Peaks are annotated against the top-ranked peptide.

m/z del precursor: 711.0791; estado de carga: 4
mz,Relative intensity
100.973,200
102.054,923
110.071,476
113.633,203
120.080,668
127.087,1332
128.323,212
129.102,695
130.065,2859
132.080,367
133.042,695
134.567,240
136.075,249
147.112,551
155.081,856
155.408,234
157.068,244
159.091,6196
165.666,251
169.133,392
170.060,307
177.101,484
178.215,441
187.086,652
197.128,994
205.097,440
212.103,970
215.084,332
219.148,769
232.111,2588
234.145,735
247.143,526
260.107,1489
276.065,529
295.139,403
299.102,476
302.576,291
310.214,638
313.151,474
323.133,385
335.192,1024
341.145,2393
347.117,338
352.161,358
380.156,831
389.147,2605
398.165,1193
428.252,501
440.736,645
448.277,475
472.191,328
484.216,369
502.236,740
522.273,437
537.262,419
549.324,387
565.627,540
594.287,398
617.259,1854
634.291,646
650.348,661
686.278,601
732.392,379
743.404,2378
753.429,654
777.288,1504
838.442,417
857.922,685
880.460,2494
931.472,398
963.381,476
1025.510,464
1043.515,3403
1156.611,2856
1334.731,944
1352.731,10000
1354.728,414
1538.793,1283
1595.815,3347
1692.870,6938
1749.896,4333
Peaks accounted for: y1+ +K 147.112, y2+ +S 234.145, y3+ +T 335.192, y4+ +L 448.277, y5+ +T 549.324, y7+ +GH 743.404, y8+ +H 880.460, y8++ 440.736, y9++ +Y 522.273, y10+ +I 1156.611, y12+ +PV 1352.731, y14+ +GE 1538.793, y15+ +G 1595.815, y16+ +P 1692.870, y17+ +G 1749.896, b2+ +C[Carbamidomethyl]V 260.107, b3+ +E 389.147, b4+ +L 502.236, b5+ +D 617.259, b6+ +C[Carbamidomethyl] 777.288, y1-H2O+ 129.102, y9-H2O+ 1025.510, y12-H2O+ 1334.731, y13-H2O++ 732.392, a1+ 133.042, a2+ 232.111, int(GP-CO) 127.087, int(GP) 155.081, int(PV-CO) 169.133, int(PV) 197.128, int(GPG) 212.103, int(DC[Carbamidomethyl]) 276.065, int(PVI) 310.214, int(EGPG) 341.145, int(C[Carbamidomethyl]W) 347.117, E immonium 102.054, H immonium 110.071, Y immonium 136.075, W immonium 159.091
Best match: C[Carbamidomethyl]VELDC[Carbamidomethyl]WEGPGGEPVIYHGHTLTSK
Match probability: 0.99
Modifications: carbamidomethylation on C1 and carbamidomethylation on C6 | Calculated mass: 2840.2898 Da | Error: -0.9 ppm | Matched intensity: 73% | Cleavages seen: 19 of 24 | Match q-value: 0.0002

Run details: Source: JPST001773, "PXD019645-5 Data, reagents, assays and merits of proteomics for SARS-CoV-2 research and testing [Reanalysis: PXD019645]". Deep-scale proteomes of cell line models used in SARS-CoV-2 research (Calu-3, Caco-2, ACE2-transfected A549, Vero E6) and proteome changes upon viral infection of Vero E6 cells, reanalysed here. Protein digestion was performed with trypsin. Instrument used: Orbitrap Fusion Lumos.